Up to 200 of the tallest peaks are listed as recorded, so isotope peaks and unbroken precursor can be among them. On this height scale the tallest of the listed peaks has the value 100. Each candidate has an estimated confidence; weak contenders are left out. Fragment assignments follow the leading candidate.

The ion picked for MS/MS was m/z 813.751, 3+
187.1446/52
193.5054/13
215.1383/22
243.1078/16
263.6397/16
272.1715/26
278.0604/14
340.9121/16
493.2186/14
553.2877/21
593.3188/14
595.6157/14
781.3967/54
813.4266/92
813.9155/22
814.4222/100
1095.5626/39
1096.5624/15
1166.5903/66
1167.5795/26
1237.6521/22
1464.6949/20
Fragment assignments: y2 at 272.1715, y5 at 553.2877, y7 at 781.3967, y10 at 1095.5626, y11 at 1166.5903, y12 at 1237.6521, b2 at 215.1383, a2 at 187.1446, y10 isotope at 1096.5624
Top hit: TLM(ox)TQIDGVNLAANSLVESGHPR
P(correct): 0.90
Modified residues: oxidation on M3; Molecular formula: C102H171N31O36S; Calculated monoisotopic mass: 2438.2224 Da; Share of listed intensity explained: 46%; Backbone bonds with an ion: 7 of 22; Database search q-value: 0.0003; Precursor neutral mass: 2438.231 Da

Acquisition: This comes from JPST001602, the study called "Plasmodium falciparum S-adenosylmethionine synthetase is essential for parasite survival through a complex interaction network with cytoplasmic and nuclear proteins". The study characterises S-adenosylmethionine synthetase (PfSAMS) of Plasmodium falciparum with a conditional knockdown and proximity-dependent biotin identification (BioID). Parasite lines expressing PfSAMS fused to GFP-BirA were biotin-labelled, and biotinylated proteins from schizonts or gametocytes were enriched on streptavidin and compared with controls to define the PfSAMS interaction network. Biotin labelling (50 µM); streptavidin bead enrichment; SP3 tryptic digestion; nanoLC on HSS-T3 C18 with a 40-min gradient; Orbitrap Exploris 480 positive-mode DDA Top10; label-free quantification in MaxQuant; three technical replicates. Conditions of this sample: organism: Plasmodium falciparum; strain: NF54; extract: streptavidin pull-down of biotinylated proteins; method: nanoLC-MS/MS Orbitrap Exploris 480 DDA positive mode. Proteins were cut into peptides with trypsin. Fragmentation technique: HCD.